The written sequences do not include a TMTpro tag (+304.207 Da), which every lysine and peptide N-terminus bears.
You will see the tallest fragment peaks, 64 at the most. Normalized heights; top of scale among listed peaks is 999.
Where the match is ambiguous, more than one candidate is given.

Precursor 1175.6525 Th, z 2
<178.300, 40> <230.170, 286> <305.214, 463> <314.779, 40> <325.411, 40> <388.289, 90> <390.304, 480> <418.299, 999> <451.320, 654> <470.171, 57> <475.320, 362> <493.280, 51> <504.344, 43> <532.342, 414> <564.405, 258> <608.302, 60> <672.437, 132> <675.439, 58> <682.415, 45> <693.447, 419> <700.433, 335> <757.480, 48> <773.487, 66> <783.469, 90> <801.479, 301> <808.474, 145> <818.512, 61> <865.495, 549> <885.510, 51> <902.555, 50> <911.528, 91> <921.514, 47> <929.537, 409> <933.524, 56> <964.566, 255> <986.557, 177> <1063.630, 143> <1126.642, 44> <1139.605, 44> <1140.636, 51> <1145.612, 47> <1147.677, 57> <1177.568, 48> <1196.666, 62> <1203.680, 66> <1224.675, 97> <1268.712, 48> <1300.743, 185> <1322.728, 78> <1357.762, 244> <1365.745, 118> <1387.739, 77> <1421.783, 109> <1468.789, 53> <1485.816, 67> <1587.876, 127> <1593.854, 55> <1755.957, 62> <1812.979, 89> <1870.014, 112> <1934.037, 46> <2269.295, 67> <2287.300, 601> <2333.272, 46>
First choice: IGGPATQGPGM[Oxidation]VVGDELK
Conf.: moderate, 65%
Other contenders: IGGPATQGP[Oxidation]GMVVGDELK [very weak, 30%]
Localization is not certain.
Protein's organism: Mus musculus
Identified fragments (best match):
<178.300, 40> [n/a] <230.170, 286> [n/a] <305.214, 463> [cleaved tag] <314.779, 40> [n/a] <325.411, 40> [n/a] <388.289, 90> [n/a] <390.304, 480> [a1] <418.299, 999> [b1] <451.320, 654> [y1] <470.171, 57> [n/a] <475.320, 362> [b2] <493.280, 51> [n/a] <504.344, 43> [a3] <532.342, 414> [b3] <564.405, 258> [y2] <608.302, 60> [n/a] <672.437, 132> [a5] <675.439, 58> [y3-18] <682.415, 45> [b5-18] <693.447, 419> [y3] <700.433, 335> [b5] <757.480, 48> [n/a] <773.487, 66> [a6] <783.469, 90> [b6-18] <801.479, 301> [b6] <808.474, 145> [y4] <818.512, 61> [n/a] <865.495, 549> [y5] <885.510, 51> [n/a] <902.555, 50> [n/a] <911.528, 91> [b7-18] <921.514, 47> [n/a] <929.537, 409> [b7] <933.524, 56> [n/a] <964.566, 255> [y6] <986.557, 177> [b8] <1063.630, 143> [y7] <1126.642, 44> [n/a] <1139.605, 44> [n/a] <1140.636, 51> [b10] <1145.612, 47> [n/a] <1147.677, 57> [n/a] <1177.568, 48> [n/a] <1196.666, 62> [n/a] <1203.680, 66> [n/a] <1224.675, 97> [n/a] <1268.712, 48> [n/a] <1300.743, 185> [y10-64] <1322.728, 78> [n/a] <1357.762, 244> [y11-64] <1365.745, 118> [n/a] <1387.739, 77> [n/a] <1421.783, 109> [n/a] <1468.789, 53> [b13-17] <1485.816, 67> [b13] <1587.876, 127> [n/a] <1593.854, 55> [b15-64] <1755.957, 62> [n/a] <1812.979, 89> [n/a] <1870.014, 112> [n/a] <1934.037, 46> [n/a] <2269.295, 67> [n/a] <2287.300, 601> [n/a] <2333.272, 46> [n/a]

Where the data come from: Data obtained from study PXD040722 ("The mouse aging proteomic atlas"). The sample originates from Mus musculus. Experimental condition: strain: C57BL/6J; genotype: wild type; mixed in run: ages 6, 15, 24 and 30 months. Proteins were proteolysed with trypsin. The spectra were recorded on Orbitrap Fusion Lumos.